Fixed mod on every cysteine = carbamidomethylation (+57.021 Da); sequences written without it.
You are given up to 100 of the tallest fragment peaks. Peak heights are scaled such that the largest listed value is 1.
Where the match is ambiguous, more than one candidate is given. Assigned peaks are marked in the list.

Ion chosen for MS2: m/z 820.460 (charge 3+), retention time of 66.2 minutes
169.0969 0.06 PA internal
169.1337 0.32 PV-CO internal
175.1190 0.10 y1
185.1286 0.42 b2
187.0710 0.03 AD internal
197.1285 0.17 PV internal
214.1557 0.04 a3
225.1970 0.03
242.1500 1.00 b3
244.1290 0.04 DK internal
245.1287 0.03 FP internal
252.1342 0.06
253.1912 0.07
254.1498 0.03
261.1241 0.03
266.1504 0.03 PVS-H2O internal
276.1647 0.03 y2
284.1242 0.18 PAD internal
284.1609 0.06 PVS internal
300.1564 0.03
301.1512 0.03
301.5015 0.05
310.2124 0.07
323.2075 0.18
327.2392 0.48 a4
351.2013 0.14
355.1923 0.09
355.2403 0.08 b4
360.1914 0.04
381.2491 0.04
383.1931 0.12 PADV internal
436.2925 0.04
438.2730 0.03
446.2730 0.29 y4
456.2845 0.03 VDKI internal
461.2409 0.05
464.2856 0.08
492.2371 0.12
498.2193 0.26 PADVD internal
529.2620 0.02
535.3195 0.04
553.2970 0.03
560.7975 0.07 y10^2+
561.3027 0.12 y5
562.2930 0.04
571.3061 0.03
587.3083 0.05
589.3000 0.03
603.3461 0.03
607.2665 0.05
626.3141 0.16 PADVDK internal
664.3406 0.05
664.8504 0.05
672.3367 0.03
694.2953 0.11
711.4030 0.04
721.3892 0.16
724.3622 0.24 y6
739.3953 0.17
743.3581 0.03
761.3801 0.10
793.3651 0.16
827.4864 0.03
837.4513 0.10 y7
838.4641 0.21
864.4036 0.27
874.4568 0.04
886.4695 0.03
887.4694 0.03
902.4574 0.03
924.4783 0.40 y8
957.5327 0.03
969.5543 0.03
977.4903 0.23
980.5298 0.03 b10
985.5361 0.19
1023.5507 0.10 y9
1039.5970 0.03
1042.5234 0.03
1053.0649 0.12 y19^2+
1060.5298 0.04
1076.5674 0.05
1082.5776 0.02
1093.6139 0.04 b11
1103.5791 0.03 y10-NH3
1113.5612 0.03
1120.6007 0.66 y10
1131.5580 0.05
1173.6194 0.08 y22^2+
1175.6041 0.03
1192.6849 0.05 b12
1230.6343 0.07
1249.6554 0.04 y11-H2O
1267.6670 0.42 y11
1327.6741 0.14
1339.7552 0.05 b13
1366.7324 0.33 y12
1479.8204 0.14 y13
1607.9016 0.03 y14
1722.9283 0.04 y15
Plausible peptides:
1. LAGLPADVDKIVFPVSIYDAVTR (confidence 99%)
Backbone bonds with an ion: 18 of 22 | Protein match: TerD family protein (OGH68_16525, A0ABY6IAE5) | Organism: Streptomyces peucetius | Peptide ends: one end was not made by the enzyme

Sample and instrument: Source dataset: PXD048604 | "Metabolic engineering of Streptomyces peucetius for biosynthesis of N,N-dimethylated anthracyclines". Taxonomy: Streptomyces peucetius subsp. caesius. The protein sample was treated with trypsin for digestion. Setup: Q Exactive HF, HCD.